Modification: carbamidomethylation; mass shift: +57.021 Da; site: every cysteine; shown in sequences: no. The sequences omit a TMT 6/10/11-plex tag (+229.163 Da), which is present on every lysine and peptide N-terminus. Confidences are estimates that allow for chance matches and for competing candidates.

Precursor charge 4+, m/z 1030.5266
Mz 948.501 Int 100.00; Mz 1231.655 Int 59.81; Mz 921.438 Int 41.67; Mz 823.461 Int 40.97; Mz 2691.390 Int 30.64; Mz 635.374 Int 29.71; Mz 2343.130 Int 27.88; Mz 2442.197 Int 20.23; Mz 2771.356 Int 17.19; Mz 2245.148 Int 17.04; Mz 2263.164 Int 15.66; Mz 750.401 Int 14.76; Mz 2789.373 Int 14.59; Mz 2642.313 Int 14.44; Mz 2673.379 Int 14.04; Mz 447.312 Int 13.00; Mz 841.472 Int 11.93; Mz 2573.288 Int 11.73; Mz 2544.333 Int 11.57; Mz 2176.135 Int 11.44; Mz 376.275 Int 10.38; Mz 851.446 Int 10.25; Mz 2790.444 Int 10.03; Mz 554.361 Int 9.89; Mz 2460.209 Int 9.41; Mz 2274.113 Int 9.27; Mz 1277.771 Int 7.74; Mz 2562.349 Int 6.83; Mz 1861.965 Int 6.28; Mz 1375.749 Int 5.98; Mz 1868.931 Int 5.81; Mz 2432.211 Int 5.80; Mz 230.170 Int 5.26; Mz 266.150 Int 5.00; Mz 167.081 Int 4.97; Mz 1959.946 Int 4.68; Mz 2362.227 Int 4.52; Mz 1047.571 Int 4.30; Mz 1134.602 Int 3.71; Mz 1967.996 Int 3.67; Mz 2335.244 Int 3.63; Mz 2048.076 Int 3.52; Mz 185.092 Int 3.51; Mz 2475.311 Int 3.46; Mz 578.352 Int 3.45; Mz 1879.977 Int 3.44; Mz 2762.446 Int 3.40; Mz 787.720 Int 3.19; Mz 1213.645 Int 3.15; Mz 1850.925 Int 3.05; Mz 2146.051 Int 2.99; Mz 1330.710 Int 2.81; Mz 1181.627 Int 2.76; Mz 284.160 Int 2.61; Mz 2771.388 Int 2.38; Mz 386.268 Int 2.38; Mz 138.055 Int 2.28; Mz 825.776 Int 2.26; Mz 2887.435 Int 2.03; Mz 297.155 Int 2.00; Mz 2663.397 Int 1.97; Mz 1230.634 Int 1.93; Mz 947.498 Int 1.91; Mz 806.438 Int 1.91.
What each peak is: 376.275 y1 +K | 447.312 y2 +A | 578.352 y3 +M | 635.374 y4 +G | 750.401 y5 +N[Deamidated] | 851.446 y6 +T | 948.501 y7 +P | 1047.571 y8 +V | 1134.602 y9 +S | 1231.655 y10 +P | 386.268 b1 +R | 921.438 b6 | 1375.749 b8 +PK | 2146.051 b16 | 2274.113 b17 +Q | 787.720 b18^3 +S | 2460.209 b19 +V | 2573.288 b20 +L | 2789.373 b22 +SE | 1213.645 y10-H2O | 554.361 b3-H3PO4 | 823.461 b6-H3PO4 | 1277.771 b8-H3PO4 | 1879.977 b14-H3PO4 | 1959.946 b14-H2O | 2048.076 b16-H3PO4 | 2176.135 b17-H3PO4 | 2263.164 b18-H3PO4 | 2343.130 b18-H2O | 2362.227 b19-H3PO4 | 2442.197 b19-H2O | 1181.627 b19-H3PO4^2 | 2475.311 b20-H3PO4 | 2562.349 b21-H3PO4 | 2642.313 b21-H2O | 2691.390 b22-H3PO4 | 2771.356 b22-H2O | 2790.444 b23-H3PO4 | 2432.211 a19 | 167.081 SP-H2O internal | 185.092 SP internal | 266.150 VPS-H2O internal | 284.160 VPS internal | 297.155 PAQ internal | 230.170 intact tag
Peptide candidates:
  RVS[Phospho]GPDPKPGSNCSPAQSVLSEVPSVPTN[Deamidated]GMAK (confidence 90%)
Theoretical neutral mass: 4118.0786 Da | Matched intensity: 86% | Backbone bonds with an ion: 19 of 32 | Residues the ladder does not order: V2-D6, P7-K8, P9-A16, S21-E22

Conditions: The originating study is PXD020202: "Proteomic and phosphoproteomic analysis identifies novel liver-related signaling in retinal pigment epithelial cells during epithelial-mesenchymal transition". The sample was prepared from Homo sapiens. Experimental condition: strain: hiPSC-derived retinal pigment epithelium (from IMR-90 fibroblast iPSCs); material: cells. The peptides come from proteins digested with trypsin. For these measurements the instrument was Q Exactive. Fragments with a clear isotope pattern were recalculated as singly charged ions.